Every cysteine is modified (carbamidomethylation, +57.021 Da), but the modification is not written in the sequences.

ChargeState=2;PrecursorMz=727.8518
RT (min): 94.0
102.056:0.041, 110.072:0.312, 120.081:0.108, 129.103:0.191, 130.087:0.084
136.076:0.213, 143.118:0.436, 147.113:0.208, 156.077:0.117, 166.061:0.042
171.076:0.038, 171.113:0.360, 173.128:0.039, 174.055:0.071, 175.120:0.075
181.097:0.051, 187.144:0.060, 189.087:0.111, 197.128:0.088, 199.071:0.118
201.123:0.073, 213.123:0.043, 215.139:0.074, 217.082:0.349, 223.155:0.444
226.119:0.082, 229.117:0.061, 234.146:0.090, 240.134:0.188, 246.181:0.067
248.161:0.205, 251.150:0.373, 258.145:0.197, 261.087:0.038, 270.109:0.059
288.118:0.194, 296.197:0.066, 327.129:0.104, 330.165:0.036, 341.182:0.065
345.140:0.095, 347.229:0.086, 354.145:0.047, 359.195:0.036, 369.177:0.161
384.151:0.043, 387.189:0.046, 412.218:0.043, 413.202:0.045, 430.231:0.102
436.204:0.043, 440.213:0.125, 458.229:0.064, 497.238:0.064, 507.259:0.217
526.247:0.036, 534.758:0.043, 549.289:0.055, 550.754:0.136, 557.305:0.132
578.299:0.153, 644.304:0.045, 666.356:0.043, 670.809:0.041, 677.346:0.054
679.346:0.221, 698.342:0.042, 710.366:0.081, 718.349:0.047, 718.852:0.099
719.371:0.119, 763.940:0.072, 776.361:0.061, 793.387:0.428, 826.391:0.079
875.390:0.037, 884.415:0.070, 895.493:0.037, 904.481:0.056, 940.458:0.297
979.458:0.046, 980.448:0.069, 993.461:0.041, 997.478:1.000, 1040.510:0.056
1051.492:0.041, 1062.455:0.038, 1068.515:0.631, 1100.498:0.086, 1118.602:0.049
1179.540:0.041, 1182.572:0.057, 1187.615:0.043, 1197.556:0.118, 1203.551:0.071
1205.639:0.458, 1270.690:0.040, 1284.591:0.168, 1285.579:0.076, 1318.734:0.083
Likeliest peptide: GLSEAGFNTACVTK
Match confidence: 99%
Taxon: Homo sapiens
Peptide ends: one end was not made by the enzyme
Residues the ladder does not order: G1-L2
Explained peaks:
| m/z | ion |
|---|---|
| 147.113 | y1 |
| 248.161 | y2 |
| 347.229 | y3 |
| 507.259 | y4 |
| 578.299 | y5 |
| 679.346 | y6 |
| 793.387 | y7 |
| 940.458 | y8 |
| 997.478 | y9 |
| 1068.515 | y10 |
| 534.758 | y10 2+ |
| 1197.556 | y11 |
| 1284.591 | y12 |
| 171.113 | b2 |
| 258.145 | b3 |
| 387.189 | b4 |
| 458.229 | b5 |
| 776.361 | b8 |
| 129.103 | y1-H2O |
| 130.087 | y1-NH3 |
| 980.448 | y9-NH3 |
| 1051.492 | y10-NH3 |
| 526.247 | y10-NH3 2+ |
| 1179.540 | y11-H2O |
| 240.134 | b3-H2O |
| 369.177 | b4-H2O |
| 440.213 | b5-H2O |
| 497.238 | b6-H2O |
| 644.304 | b7-H2O |
| 143.118 | a2 |
| 359.195 | a4 |
| 430.231 | a5 |
| 718.852 | precursor-H2O 2+ |
| 173.128 | internal LS-CO |
| 189.087 | internal SE-CO |
| 199.071 | internal SE-H2O |
| 201.123 | internal LS |
| 217.082 | internal SE |
| 270.109 | internal SEA-H2O |
| 288.118 | internal SEA |
| 330.165 | internal LSE |
| 345.140 | internal SEAG |
| 102.056 | immonium E |
| 120.081 | immonium F |

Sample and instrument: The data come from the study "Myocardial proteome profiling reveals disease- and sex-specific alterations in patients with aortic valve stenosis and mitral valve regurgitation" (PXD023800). The sample comes from Homo sapiens. Left ventricular myocardial biopsies from patients with aortic valve stenosis, mitral valve regurgitation and healthy donor hearts were profiled by label-free proteomics to find disease- and sex-specific protein changes. Individual samples were measured on an Orbitrap Fusion, and a pooled reference peptide mix from all groups was measured on a Q Exactive HF-X. Sample details: run type: pooled QC; method: Q Exactive HF-X, label-free data-dependent acquisition, unfractionated. For digestion, trypsin was used. For these spectra the fragmentation method was HCD.